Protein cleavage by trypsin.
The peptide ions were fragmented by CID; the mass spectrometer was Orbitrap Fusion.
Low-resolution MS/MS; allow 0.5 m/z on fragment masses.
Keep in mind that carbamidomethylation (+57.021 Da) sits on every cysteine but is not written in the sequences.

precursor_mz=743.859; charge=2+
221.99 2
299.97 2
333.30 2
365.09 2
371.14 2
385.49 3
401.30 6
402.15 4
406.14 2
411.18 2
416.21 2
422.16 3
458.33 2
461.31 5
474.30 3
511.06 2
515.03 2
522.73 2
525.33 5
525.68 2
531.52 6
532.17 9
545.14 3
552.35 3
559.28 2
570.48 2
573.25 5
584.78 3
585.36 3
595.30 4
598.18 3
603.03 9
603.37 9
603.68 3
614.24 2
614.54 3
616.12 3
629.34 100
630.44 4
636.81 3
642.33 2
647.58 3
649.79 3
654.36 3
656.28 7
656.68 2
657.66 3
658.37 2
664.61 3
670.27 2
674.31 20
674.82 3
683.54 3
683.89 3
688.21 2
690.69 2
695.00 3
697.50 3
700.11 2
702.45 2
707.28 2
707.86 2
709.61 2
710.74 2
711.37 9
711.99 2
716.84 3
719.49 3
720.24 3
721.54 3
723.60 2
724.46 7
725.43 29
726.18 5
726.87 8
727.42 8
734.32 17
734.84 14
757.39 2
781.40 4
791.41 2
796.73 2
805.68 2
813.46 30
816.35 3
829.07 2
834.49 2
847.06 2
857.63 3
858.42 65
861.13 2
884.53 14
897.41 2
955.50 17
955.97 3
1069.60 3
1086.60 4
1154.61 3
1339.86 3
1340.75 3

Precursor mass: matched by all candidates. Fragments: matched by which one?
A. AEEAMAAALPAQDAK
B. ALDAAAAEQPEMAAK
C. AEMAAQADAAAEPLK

It is A, AEEAMAAALPAQDAK. How many b and y ions match? 15 for A, 5 for B and 3 for C.

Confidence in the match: 99%
Ion assignments: 333.30 [y_3+] | 461.31 [y_4+] | 629.34 [y_6+] | 813.46 [y_8+] | 884.53 [y_9+] | 1086.60 [y_11+] | 401.30 [b_4+] | 603.37 [b_6+] | 674.31 [b_7+] | 858.42 [b_9+] | 1154.61 [b_12+] | 724.46 [y_7-H2O+] | 725.43 [y_7-NH3+] | 1069.60 [y_11-NH3+] | 656.28 [b_7-H2O+] | 727.42 [b_8-H2O+] | 532.17 [b_5+ or y_5+] | 955.50 [y_10+ or b_10+] | 734.84 [prec-H2O++] | 630.44 [y_6+ isotope]